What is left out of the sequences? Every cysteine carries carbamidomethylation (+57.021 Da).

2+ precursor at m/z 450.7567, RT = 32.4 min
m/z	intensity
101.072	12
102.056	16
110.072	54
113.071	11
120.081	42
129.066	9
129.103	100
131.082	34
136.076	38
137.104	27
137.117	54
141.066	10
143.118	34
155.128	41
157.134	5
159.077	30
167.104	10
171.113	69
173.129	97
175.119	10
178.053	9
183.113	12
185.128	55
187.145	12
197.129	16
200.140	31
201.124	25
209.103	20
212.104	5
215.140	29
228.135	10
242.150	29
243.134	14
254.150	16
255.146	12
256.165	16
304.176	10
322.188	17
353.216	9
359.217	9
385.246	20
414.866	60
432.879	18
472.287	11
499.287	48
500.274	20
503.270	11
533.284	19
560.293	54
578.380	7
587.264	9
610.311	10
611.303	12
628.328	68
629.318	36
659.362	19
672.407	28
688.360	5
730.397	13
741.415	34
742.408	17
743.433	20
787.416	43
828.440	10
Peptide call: LGAVGGSGFK(+8.01) (prob. 0.99)
Molecular formula: C34[13C]6H65N9[15N]2O12; Calculated mass: 899.4956 Da; Mass error: +3.6 ppm; From protein: Elongator complex protein 1 (ELP1, O95163); Location: 465-474; Observed mass: 899.499 Da; Order not shown by the fragments: G6-S7, G8-F9
Labelled peaks: 155.128: y1; 359.217: y3; 503.270: y5; 560.293: y6; 659.362: y7; 730.397: y8; 787.416: y9; 171.113: b2; 242.150: b3; 137.117: y1-H2O; 243.134: y5-H2O²⁺; 143.118: a2; 228.135: int. GAV; 120.081: F immonium

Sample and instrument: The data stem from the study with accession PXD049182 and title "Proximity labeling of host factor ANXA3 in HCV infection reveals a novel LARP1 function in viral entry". Conditions of this sample: organism: Homo sapiens; hepatitis C virus; strain: Huh7.5; material: cell lysate streptavidin pull-down; extract: biotinylated proteins, streptavidin enrichment, in-gel trypsin digest. Proteins were cut into peptides with trypsin. Recorded with HCD fragmentation (instrument: Q Exactive).